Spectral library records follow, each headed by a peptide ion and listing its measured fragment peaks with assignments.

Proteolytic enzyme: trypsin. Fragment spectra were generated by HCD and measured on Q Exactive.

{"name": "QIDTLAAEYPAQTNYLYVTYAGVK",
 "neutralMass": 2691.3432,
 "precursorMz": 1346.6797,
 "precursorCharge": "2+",
 "peak_list": [[185.128, 8, "internal-LA"], [187.144, 6, "internal-TL-CO"], [196.144, 19], [197.128, 34, "internal-TL-H2O"], [199.071, 7, "internal-DT-H2O"], [200.103, 14, "internal-AQ"], [201.087, 7, "internal-AE"], [214.155, 35, "a2"], [215.139, 7, "internal-TL"], [216.098, 6, "internal-TN"], [217.082, 16, "internal-DT"], [224.139, 5, "b2-H2O"], [225.123, 21, "b2-NH3"], [226.118, 7], [229.118, 6, "internal-ID"], [242.150, 22, "b2"], [258.107, 5], [268.165, 14], [272.123, 6, "internal-AAE"], [284.160, 6], [286.175, 8, "y3-NH3"], [292.128, 15, "internal-YAG"], [297.155, 36, "internal-PAQ"], [303.202, 19, "y3"], [312.155, 35, "internal-IDT-H2O"], [327.129, 5], [330.166, 36, "internal-IDT"], [339.166, 18, "b3-H2O"], [340.149, 20, "b3-NH3"], [357.177, 25, "b3"], [374.239, 33, "y4"], [379.161, 5, "internal-TNY"], [383.190, 6], [391.198, 7, "internal-NYL"], [398.203, 17, "internal-PAQT"], [401.203, 40, "internal-DTLA"], [422.203, 19], [423.186, 43], [425.239, 8], [436.190, 5], [440.214, 42, "b4-H2O"], [441.195, 50, "b4-NH3"], [458.225, 30, "b4"], [460.219, 5, "internal-YPAQ"], [472.241, 23], [492.245, 6, "internal-TNYL"], [495.221, 6], [508.276, 8], [512.244, 8, "internal-PAQTN"], [525.302, 6], [526.287, 6], [527.288, 6], [536.269, 29], [537.304, 7, "y5"], [543.315, 6, "a5"], [553.298, 16, "b5-H2O"], [554.283, 24, "b5-NH3"], [571.309, 5, "b5"], [583.274, 8], [607.304, 8], [624.336, 6, "b6-H2O"], [625.317, 27, "b6-NH3"], [638.296, 5], [638.349, 45, "y6"], [642.344, 16, "b6"], [658.285, 14], [675.309, 13, "internal-PAQTNY"], [678.345, 6], [695.371, 5, "b7-H2O"], [696.360, 23, "y12 2+"], [713.385, 19, "b7"], [737.418, 20, "y7"], [743.371, 5], [771.375, 7], [788.389, 9], [821.363, 6], [824.412, 15, "b8-H2O"], [842.423, 21, "b8"], [900.483, 31, "y8"], [934.429, 5], [951.456, 7], [952.455, 8], [1005.496, 6, "b9"], [1013.562, 6, "y9"], [1014.572, 15], [1050.521, 7], [1291.670, 7], [1297.624, 7], [1392.719, 23], [1590.803, 5, "y14"], [1592.811, 8], [1671.837, 6], [1687.864, 27, "y15"], [1688.870, 100], [1850.936, 6, "y16"], [1851.934, 28], [1963.971, 6], [2053.027, 13], [2125.048, 6], [2399.610, 6]]}
Confidence: high, 99%

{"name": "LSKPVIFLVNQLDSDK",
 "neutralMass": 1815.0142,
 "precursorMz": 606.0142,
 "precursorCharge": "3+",
 "peak_list": [[129.102, 100, "y1-H2O"], [130.065, 15], [130.086, 28, "y1-NH3"], [132.077, 9], [136.076, 71], [143.118, 15], [147.113, 54, "y1"], [157.133, 38], [158.092, 10], [159.091, 20], [169.133, 35], [171.113, 12], [173.092, 29], [173.128, 24, "a2"], [175.119, 43], [183.149, 10], [185.128, 18], [185.165, 24], [186.087, 9], [187.144, 14], [197.128, 60], [199.180, 14], [200.139, 9], [201.087, 26], [201.106, 10], [201.123, 33, "b2"], [207.113, 14], [209.103, 9], [213.160, 9], [214.155, 10], [215.139, 21], [216.134, 14], [226.082, 18], [226.118, 14], [227.174, 10], [228.134, 12], [229.118, 13], [233.165, 29], [235.108, 10], [240.134, 9], [242.149, 14], [243.109, 27], [243.134, 10], [249.159, 10], [258.145, 13], [260.196, 13], [261.159, 21], [262.139, 18, "y2"], [269.106, 24], [272.123, 13], [310.212, 34, "internal-PVI"], [312.156, 10], [312.178, 16], [317.193, 11], [342.176, 10, "internal-VNQ"], [349.171, 42, "y3"], [356.192, 10, "internal-NQL"], [379.252, 9], [393.249, 9, "b7 2+"], [429.285, 9], [430.276, 24], [446.186, 11, "y4-H2O"], [457.280, 24, "internal-PVIF"], [464.198, 53, "y4"], [491.247, 17], [506.258, 10], [525.340, 11, "b5"], [532.325, 11], [561.317, 32], [570.365, 17, "internal-PVIFL"], [577.282, 48, "y5"], [583.355, 21], [585.374, 15], [604.329, 11], [619.356, 23], [620.414, 11, "b6-H2O"], [638.422, 29, "b6"], [667.849, 12], [672.407, 14], [688.311, 18, "y6-NH3"], [705.341, 22, "y6"], [708.384, 21], [732.441, 13], [767.481, 19, "b7-H2O"], [773.889, 12], [783.415, 13], [784.347, 9], [785.490, 49, "b7"], [795.418, 38], [802.357, 19, "y7-NH3"], [819.383, 98, "y7"], [858.446, 12], [864.412, 10], [879.506, 15], [898.574, 21, "b8"], [901.423, 11, "y8-NH3"], [910.372, 9], [911.355, 11], [918.451, 41, "y8"], [1031.533, 12, "y9"]]}
Confidence: high, 99%